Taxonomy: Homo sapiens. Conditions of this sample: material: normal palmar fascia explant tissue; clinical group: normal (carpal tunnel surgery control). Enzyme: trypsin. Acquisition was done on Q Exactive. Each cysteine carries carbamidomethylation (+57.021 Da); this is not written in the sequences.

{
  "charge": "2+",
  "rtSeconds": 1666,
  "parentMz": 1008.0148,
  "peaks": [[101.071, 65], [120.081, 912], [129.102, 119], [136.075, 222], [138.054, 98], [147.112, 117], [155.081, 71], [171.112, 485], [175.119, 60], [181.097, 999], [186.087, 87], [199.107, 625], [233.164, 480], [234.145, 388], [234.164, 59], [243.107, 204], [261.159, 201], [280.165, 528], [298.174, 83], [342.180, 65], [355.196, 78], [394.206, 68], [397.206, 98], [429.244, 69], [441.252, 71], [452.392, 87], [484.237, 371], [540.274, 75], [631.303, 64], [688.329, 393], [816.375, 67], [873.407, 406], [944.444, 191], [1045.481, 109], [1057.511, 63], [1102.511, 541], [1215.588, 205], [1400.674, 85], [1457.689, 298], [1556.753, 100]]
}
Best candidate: FLPTVGGQLGTAGQGFSYSK, probability 0.99
Modified residues: none; Mass error: -0.5 ppm; Intensity explained: 93%; Bond coverage: 16 of 19; Taxon: Homo sapiens; Observed mass: 2014.015 Da
Peak labels: {"Q immonium": 101.071, "F immonium": 120.081, "y1-H2O": 129.102, "Y immonium": 136.075, "y1": 147.112, "internal LG": 171.112, "internal PT-H2O": 181.097, "internal GQ": 186.087, "internal PT": 199.107, "a2": 233.164, "y2": 234.145, "internal GGQ": 243.107, "b2": 261.159, "internal PTV-H2O": 280.165, "internal PTV": 298.174, "internal PTVG": 355.196, "y3": 397.206, "b4-H2O": 441.252, "y4": 484.237, "internal PTVGGQ": 540.274, "y5": 631.303, "y6": 688.329, "y7": 816.375, "y8": 873.407, "y9": 944.444, "y10": 1045.481, "y11": 1102.511, "y12": 1215.588, "y14": 1400.674, "y15": 1457.689, "y16": 1556.753}